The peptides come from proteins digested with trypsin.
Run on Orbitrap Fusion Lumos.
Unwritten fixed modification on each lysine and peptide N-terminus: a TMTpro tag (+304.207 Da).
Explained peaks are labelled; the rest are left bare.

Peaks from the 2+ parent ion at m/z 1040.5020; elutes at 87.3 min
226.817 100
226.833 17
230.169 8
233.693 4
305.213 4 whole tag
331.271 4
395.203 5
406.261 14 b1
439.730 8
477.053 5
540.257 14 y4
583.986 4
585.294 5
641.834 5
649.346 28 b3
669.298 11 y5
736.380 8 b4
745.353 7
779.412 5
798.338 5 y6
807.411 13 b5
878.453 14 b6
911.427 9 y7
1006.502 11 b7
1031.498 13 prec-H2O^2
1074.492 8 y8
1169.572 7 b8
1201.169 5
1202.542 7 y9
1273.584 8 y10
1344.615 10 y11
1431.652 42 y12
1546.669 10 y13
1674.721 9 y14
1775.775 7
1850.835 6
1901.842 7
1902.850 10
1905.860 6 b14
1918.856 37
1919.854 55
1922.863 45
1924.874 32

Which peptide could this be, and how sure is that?
TQDSAAQYLEEMFSR
Posterior probability: 99%